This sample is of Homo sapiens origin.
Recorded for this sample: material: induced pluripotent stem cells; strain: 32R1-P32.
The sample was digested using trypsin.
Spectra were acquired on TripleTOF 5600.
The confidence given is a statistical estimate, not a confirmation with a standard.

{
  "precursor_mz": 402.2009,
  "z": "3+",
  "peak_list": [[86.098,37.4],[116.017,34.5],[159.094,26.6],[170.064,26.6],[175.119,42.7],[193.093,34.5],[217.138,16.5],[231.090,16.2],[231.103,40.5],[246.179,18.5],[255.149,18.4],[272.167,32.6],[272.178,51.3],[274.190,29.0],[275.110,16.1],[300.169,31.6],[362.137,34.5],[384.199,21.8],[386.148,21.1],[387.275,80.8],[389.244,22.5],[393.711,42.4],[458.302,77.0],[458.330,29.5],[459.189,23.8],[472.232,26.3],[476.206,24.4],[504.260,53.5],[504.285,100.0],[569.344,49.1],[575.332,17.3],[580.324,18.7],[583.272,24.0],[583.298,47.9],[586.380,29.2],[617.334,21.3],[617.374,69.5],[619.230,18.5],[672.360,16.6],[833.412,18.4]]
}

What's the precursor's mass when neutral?
1203.581 Da, i.e. (m/z − 1.00728) × 3.

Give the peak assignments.
y1 175.119; y2 274.190; y3 387.275; y4 458.302; b3 362.137; b4 459.189; b5 619.230; y5-NH3 569.344; int. PC[Carbamidomethyl]Q 386.148; immonium L/I 86.098

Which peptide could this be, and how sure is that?
TEMPC[Carbamidomethyl]QALVR
Conf.: fairly high, 90%

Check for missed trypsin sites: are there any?
None present.

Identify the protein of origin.
Cytoskeleton-associated protein 5 (CKAP5, Q14008), residues 633 to 642.

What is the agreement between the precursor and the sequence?
theoretical_mz=402.1986; error=+5.7 ppm.

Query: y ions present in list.
y1, y2, y3 and y4.